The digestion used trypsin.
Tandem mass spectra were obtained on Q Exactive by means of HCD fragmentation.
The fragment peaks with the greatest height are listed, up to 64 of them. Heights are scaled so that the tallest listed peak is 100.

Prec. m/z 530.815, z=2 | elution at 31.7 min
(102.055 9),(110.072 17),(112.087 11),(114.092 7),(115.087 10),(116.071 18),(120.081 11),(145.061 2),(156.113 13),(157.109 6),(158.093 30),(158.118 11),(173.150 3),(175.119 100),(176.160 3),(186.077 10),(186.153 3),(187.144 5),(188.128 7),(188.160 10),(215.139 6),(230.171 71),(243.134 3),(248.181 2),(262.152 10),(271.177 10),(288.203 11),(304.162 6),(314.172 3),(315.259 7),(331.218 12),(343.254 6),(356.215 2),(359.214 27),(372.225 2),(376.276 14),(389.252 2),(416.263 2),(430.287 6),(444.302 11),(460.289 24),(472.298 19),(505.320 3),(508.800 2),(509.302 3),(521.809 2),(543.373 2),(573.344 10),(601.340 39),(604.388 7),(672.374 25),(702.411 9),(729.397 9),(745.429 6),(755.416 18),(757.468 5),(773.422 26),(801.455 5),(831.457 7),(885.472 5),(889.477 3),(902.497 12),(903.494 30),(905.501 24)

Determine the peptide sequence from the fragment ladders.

The precursor ion (m/z 530.815, charge 2+) has a neutral mass of 1059.615 Da.

Reading from the C-terminal end, the y series starts at water plus a proton (19.018):
y1 175.119: +156.101 = R
y2 288.203: +113.084 = L/I
y3 389.252: +101.049 = T
y4 460.289: +71.037 = A
y6 702.411: +242.122 = a mass that would fit E + L/I
Step from the final y ion to the whole peptide (MH+): 358.21 = E with the terminal +229.16

Stepping through the b ions from the N-terminus, beginning from a proton (1.007):
b1 359.214: +358.207 = E with the terminal +229.16
b2 472.298: +113.084 = L/I
b3 601.340: +129.042 = E
b4 672.374: +71.034 = A
b5 773.422: +101.048 = T
Remaining mass between the last b ion and MH+ - H2O: 269.19 = a mass that would fit L/I + R

[TMT6plex]-ELEATLR is the matched peptide, and its calculated mass is 1059.613 Da. The masses do not tell L from I, so that choice is not read from the ladders.

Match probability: 98%
Assigned peaks:
102.055,Imm-E
112.087,Imm-R-NH3
157.109,y1-H2O
158.093,y1-NH3
175.119,y1
187.144,internal TL-CO
215.139,internal TL
230.171,intact tag
243.134,internal LE
271.177,y2-NH3
288.203,y2
314.172,internal LEA
331.218,a1
359.214,b1
372.225,y3-NH3
389.252,y3
444.302,a2
460.289,y4
472.298,b2
521.809,precursor-H2O++
573.344,a3
601.340,b3
672.374,b4
702.411,y6
745.429,a5
755.416,b5-H2O
773.422,b5